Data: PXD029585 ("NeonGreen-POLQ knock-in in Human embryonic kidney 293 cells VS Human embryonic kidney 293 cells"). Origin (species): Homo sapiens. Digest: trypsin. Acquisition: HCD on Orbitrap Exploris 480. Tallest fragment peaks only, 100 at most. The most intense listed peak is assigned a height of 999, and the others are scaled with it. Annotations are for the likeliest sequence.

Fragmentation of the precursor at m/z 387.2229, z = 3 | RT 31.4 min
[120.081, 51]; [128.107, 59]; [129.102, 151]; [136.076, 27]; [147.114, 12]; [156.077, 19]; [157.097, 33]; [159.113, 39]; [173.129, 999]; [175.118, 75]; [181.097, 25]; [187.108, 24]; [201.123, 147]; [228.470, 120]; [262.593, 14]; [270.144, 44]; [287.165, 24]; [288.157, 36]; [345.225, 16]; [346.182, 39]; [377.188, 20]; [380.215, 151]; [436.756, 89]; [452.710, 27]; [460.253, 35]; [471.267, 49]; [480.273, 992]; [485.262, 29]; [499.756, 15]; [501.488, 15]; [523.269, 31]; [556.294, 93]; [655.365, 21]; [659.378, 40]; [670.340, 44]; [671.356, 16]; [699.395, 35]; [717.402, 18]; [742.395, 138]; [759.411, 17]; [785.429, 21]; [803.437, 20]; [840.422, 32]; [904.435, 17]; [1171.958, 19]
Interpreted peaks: y1 at 175.118 | y4 at 346.182 | y6++ at 287.165 | y8 at 759.411 | y8++ at 380.215 | y9++ at 436.756 | y10++ at 480.273 | b2 at 201.123 | b3 at 288.157 | y5-NH3 at 485.262 | y6-NH3 at 556.294 | y7-NH3 at 655.365 | y8-NH3 at 742.395 | y10-H2O++ at 471.267 | b3-H2O at 270.144 | a2 at 173.129 | internal SV-CO at 159.113 | internal SV at 187.108
Best match: SISISVARGGGR
Confidence: very high, 99%
Modifications: none; Molecular formula: C47H86N18O16; Calculated monoisotopic mass: 1158.6469 Da; Precursor mass error: -0.0 ppm; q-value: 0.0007; Protein match: Keratin, type II cytoskeletal 1 (KRT1, P04264); Residues: 75-86; Observed mass: 1158.647 Da; Residues the ladder does not order: S1-I2, S5-V6, A7-R8